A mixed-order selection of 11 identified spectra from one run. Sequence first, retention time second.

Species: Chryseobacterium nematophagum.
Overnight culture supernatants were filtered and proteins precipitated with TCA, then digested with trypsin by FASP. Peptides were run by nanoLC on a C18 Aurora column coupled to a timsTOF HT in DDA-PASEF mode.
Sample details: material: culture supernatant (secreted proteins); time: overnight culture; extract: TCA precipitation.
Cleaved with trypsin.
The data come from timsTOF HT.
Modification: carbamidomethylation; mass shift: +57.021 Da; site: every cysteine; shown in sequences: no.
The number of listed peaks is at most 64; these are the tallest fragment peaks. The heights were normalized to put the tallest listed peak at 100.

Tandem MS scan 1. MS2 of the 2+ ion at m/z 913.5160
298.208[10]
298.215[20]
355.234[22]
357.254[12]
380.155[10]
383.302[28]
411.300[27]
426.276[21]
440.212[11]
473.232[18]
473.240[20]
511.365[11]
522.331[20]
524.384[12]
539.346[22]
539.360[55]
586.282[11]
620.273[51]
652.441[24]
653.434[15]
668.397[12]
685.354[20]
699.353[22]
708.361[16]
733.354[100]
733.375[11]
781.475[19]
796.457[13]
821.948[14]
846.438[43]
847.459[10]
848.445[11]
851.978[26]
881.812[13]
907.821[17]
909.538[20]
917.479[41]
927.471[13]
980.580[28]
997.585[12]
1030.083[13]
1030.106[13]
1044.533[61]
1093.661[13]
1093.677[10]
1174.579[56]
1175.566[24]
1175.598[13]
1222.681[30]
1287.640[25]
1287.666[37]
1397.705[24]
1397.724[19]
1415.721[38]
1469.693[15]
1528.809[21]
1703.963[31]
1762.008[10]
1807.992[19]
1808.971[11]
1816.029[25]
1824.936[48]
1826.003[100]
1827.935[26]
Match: LALIQIEQAILM[+15.9949]NPDK, 99%
Explained peaks: 298.215 = b3+, 355.234 = int(LIQ), 383.302 = a4+, 411.300 = b4+, 473.232 = y4+, 522.331 = b5-NH3+, 539.360 = b5+, 620.273 = y5+, 652.441 = b6+, 699.353 = y12-H2O++, 708.361 = y12++, 733.354 = y6+, 781.475 = b7+, 846.438 = y7+, 848.445 = y15-NH3++, 909.538 = b8+, 917.479 = y8+, 980.580 = b9+, 1093.661 = b10+, 1174.579 = y10+, 1287.666 = y11+, 1397.705 = y12-H2O+, 1415.721 = y12+, 1528.809 = y13+, 1826.003 = prec+
RT (min): 60.9

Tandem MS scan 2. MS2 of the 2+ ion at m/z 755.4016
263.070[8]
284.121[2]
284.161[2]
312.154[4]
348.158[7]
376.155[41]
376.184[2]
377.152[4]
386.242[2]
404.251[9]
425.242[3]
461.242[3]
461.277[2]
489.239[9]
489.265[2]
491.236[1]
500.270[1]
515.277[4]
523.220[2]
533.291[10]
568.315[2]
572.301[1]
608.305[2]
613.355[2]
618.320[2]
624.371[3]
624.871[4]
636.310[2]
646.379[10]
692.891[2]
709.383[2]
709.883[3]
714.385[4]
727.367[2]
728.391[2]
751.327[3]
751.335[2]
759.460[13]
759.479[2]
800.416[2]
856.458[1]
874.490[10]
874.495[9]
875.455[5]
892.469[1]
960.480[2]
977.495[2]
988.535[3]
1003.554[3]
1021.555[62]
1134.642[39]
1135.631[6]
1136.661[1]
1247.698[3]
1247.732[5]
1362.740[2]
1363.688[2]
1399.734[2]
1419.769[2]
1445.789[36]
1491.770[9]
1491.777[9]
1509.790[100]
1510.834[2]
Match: M[+15.9949]DIIFDLIEKEK, 99%
Explained peaks: 263.070 = b2+, 312.154 = b3-CH4SO+, 348.158 = a3+, 376.155 = b3+, 386.242 = y3-H2O+, 404.251 = y3+, 425.242 = b4-CH4SO+, 461.242 = a4+, 489.239 = b4+, 500.270 = int(IEKE), 515.277 = y4-H2O+, 533.291 = y4+, 624.371 = y10++, 624.871 = y10++ 13C, 636.310 = b5+, 646.379 = y5+, 751.335 = b6+, 759.460 = y6+, 800.416 = b7-CH4SO+, 874.490 = y7+, 977.495 = b8+, 1003.554 = y8-H2O+, 1021.555 = y8+, 1134.642 = y9+, 1247.732 = y10+, 1362.740 = y11+, 1363.688 = b11+, 1509.790 = prec+
RT (min): 49.8

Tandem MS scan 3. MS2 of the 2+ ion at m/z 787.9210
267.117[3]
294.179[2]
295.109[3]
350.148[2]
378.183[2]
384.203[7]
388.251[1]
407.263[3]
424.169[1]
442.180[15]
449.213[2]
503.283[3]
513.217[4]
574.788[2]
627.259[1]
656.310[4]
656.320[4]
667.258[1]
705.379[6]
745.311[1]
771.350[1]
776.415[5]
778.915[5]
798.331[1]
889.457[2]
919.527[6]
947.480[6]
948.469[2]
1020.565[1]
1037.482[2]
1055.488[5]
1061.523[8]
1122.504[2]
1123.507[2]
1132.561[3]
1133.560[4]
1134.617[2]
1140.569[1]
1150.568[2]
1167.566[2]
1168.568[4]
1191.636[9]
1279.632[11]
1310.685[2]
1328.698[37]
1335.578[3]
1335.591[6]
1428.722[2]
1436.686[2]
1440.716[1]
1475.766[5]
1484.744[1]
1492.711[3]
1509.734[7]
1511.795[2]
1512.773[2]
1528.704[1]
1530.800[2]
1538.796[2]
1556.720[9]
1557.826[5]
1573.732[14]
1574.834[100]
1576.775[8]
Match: VFHGNTPTNSILFK, 99%
Explained peaks: 294.179 = y2+, 384.203 = b3+, 407.263 = y3+, 656.310 = b6+, 778.915 = prec-H2O++, 919.527 = y8+, 1020.565 = y9+, 1037.482 = b10-H2O+, 1055.488 = b10+, 1134.617 = y10+, 1140.569 = a11+, 1150.568 = b11-H2O+, 1168.568 = b11+, 1191.636 = y11+, 1310.685 = y12-H2O+, 1328.698 = y12+, 1428.722 = b13+, 1475.766 = y13+, 1574.834 = prec+
Probably co-isolated: M[+15.9949]FFANGNATTDAIGK/2 at m/z 787.37, with 295.109 = b2+, 388.251 = y4+, 442.180 = b3+, 503.283 = y5+, 513.217 = b4+, 627.259 = b5+, 705.379 = y7+, 776.415 = y8+, 947.480 = y10+, 1061.523 = y11+, 1132.561 = y12+, 1279.632 = y13+
RT (min): 33.7

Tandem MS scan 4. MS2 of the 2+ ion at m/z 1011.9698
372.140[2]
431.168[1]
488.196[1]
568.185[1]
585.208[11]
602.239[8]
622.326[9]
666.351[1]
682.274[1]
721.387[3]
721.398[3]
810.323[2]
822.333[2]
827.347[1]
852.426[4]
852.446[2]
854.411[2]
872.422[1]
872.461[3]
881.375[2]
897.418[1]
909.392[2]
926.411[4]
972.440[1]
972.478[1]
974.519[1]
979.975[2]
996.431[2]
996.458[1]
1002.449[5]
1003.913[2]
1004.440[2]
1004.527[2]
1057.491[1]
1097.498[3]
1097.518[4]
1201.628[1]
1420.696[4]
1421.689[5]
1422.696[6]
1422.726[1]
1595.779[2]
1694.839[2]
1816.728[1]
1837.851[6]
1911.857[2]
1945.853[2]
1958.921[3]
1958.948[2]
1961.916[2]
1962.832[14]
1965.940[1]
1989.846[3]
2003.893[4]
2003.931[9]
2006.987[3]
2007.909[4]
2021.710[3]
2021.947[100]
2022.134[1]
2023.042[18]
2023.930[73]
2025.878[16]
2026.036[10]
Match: GQMGNNPQVNMMVSQM[+15.9949]LK, 98%
Explained peaks: 488.196 = b5+, 585.208 = b6-NH3+, 602.239 = b6+, 622.326 = y5+, 682.274 = b7-NH3+, 721.387 = y6+, 810.323 = b8-NH3+, 827.347 = b8+, 852.426 = y7+, 909.392 = b9-NH3+, 926.411 = b9+, 1097.518 = y9+, 1421.689 = y12+, 1422.696 = y12+ 13C, 1837.851 = y16+, 1965.940 = y17+
RT (min): 37.4

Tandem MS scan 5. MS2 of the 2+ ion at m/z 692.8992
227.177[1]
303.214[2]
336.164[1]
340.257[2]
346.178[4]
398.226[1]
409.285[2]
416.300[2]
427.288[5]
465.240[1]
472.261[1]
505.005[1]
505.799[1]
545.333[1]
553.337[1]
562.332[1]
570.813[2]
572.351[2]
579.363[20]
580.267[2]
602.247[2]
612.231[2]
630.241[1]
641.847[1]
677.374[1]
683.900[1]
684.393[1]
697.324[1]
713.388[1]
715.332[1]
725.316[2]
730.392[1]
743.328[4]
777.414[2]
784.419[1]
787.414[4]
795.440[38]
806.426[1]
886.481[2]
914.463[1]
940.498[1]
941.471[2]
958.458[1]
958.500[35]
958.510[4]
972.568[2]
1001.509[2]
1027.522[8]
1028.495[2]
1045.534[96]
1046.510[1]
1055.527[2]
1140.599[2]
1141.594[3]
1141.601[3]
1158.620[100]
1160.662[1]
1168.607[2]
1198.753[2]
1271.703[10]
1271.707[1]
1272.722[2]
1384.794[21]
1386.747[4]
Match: IIISYTDYIKR, 99%
Explained peaks: 227.177 = b2+, 303.214 = y2+, 340.257 = b3+, 398.226 = y6++, 409.285 = b4-H2O+, 416.300 = y3+, 427.288 = b4+, 562.332 = y4-NH3+, 570.813 = y9-H2O++, 572.351 = b5-H2O+, 579.363 = y4+, 677.374 = y5-NH3+, 683.900 = prec-H2O++, 684.393 = prec-NH3++, 795.440 = y6+, 806.426 = b7+, 940.498 = y7-H2O+, 941.471 = y7-NH3+, 958.500 = y7+, 1027.522 = y8-H2O+, 1028.495 = y8-NH3+, 1045.534 = y8+, 1140.599 = y9-H2O+, 1141.594 = y9-NH3+, 1158.620 = y9+, 1271.703 = y10+, 1384.794 = prec+
RT (min): 37.9

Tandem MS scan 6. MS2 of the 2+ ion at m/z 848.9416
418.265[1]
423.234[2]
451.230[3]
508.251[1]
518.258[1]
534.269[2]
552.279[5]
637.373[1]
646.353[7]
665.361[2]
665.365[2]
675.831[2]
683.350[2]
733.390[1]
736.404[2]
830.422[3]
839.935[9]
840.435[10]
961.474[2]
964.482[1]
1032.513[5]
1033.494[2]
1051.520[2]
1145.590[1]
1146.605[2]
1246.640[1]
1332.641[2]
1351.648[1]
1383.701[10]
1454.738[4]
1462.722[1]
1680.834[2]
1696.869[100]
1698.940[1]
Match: ELAHTIANNSPMAISK, 99%
Explained peaks: 418.265 = y4+, 423.234 = a4+, 451.230 = b4+, 508.251 = y10-NH3++, 534.269 = b5-H2O+, 552.279 = b5+, 646.353 = y6+, 665.361 = b6+, 675.831 = b13++, 683.350 = y13-H2O++, 733.390 = y7+, 736.404 = b7+, 839.935 = prec-H2O++, 840.435 = prec-H2O++ 13C, 961.474 = y9+, 964.482 = b9+, 1032.513 = y10+, 1033.494 = b10-H2O+, 1051.520 = b10+, 1145.590 = y11+, 1246.640 = y12+, 1332.641 = b13-H2O+, 1383.701 = y13+, 1454.738 = y14+, 1696.869 = prec+
RT (min): 30.7

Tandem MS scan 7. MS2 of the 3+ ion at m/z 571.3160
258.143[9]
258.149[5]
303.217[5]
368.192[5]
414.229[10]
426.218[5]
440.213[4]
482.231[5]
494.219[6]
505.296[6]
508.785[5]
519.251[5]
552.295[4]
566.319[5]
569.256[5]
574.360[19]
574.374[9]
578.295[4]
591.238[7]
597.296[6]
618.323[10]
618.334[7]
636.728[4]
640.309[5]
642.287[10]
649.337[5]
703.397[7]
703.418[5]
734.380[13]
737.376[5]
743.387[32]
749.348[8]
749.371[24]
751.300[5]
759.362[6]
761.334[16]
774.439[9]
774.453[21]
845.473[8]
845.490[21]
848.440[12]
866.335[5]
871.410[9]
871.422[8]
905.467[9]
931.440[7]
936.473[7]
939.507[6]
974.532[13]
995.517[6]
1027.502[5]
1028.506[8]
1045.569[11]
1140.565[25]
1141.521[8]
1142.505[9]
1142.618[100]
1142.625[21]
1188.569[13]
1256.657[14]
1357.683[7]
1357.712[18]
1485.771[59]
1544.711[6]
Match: LIGATNPAEAAEGTIRK, 99%
Explained peaks: 303.217 = y2+, 440.213 = int(PAEAA), 569.256 = int(PAEAAE), 574.374 = y5+, 703.418 = y6+, 734.380 = y15-H2O++, 743.387 = y15++, 774.453 = y7+, 845.490 = y8+, 974.532 = y9+, 1045.569 = y10+, 1142.618 = y11+, 1256.657 = y12+, 1357.712 = y13+, 1485.771 = y15+
RT (min): 31.6

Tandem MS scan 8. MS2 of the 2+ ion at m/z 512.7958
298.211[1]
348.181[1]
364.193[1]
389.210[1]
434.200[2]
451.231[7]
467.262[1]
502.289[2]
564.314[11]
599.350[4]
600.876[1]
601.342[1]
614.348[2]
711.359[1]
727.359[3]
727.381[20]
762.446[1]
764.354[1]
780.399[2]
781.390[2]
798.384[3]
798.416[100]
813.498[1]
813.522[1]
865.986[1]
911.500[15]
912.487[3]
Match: IIAYLFER, 99%
Explained peaks: 298.211 = b3+, 364.193 = y5++, 434.200 = y3-NH3+, 451.231 = y3+, 564.314 = y4+, 727.381 = y5+, 780.399 = y6-H2O+, 781.390 = y6-NH3+, 798.416 = y6+, 911.500 = y7+
RT (min): 44.4

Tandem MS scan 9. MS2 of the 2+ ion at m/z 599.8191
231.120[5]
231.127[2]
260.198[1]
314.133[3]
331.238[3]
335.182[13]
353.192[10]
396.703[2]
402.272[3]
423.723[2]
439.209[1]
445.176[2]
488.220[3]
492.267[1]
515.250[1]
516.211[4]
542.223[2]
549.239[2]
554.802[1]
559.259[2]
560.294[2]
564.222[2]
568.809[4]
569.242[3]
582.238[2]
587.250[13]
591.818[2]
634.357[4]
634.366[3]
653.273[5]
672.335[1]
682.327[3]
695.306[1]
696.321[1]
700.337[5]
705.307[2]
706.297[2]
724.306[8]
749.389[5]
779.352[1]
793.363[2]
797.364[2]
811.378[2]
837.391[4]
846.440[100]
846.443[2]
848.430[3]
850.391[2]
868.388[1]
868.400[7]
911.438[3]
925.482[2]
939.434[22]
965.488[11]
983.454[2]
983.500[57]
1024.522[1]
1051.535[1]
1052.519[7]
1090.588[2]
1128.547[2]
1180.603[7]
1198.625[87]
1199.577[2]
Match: SKHPDTMAAIK, 99%
Explained peaks: 260.198 = y2+, 314.133 = int(PDT), 331.238 = y3+, 335.182 = b3-H2O+, 353.192 = b3+, 402.272 = y4+, 423.723 = y8++, 445.176 = int(PDTM), 516.211 = int(PDTMA), 587.250 = int(PDTMAA), 634.357 = y6+, 749.389 = y7+, 779.352 = b7-H2O+, 797.364 = b7+, 846.440 = y8+, 850.391 = b8-H2O+, 868.400 = b8+, 911.438 = a9+, 939.434 = b9+, 965.488 = y9-H2O+, 983.500 = y9+, 1024.522 = a10+, 1052.519 = b10+, 1198.625 = prec+
RT (min): 18.0

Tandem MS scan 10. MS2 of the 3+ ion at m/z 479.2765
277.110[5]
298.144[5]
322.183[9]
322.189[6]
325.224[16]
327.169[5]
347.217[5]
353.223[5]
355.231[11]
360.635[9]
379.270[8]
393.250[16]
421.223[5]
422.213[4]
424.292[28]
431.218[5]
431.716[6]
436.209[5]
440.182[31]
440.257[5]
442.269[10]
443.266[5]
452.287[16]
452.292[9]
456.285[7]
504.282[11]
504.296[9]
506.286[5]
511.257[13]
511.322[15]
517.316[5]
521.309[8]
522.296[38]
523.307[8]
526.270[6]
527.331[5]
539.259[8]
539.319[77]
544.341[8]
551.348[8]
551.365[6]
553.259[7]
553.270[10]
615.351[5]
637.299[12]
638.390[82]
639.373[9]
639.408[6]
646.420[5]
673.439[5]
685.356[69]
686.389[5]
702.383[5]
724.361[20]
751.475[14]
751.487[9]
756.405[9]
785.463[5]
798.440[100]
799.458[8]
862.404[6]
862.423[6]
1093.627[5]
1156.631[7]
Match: DVKPVVLYEFVK, 99%
Explained peaks: 325.224 = int(VKP), 393.250 = y3+, 424.292 = int(VKPV), 440.182 = int(YEF), 440.257 = b4+, 504.282 = y4-H2O+, 511.322 = a5+, 521.309 = b5-H2O+, 522.296 = y4+, 539.319 = b5+, 553.270 = int(LYEF), 638.390 = b6+, 685.356 = y5+, 751.475 = b7+, 798.440 = y6+, 1093.627 = y9+
RT (min): 47.6

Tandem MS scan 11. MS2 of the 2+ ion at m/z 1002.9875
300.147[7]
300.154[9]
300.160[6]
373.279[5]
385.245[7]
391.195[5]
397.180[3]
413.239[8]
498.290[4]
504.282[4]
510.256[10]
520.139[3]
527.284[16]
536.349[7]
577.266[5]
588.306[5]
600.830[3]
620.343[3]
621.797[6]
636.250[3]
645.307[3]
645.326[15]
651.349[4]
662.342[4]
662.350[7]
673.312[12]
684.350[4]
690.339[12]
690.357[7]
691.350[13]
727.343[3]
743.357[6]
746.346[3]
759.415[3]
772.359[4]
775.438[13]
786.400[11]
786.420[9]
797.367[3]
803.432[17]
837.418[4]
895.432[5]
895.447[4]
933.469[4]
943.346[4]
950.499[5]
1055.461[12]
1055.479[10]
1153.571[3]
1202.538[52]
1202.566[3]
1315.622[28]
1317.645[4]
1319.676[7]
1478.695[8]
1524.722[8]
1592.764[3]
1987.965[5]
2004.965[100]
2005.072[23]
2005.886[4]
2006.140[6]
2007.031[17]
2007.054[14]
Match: LGEINYIFCDDEYLLK, 99%
Explained peaks: 300.154 = b3+, 373.279 = y3+, 385.245 = a4+, 391.195 = int(INY), 413.239 = b4+, 504.282 = int(INYI), 510.256 = b5-NH3+, 527.284 = b5+, 536.349 = y4+, 662.350 = a6+, 673.312 = b6-NH3+, 690.339 = b6+, 775.438 = a7+, 786.400 = b7-NH3+, 803.432 = b7+, 895.447 = y7+, 933.469 = b8-NH3+, 950.499 = b8+, 1055.479 = y8+, 1202.538 = y9+, 1315.622 = y10+, 1478.695 = y11+, 2004.965 = prec+
RT (min): 57.5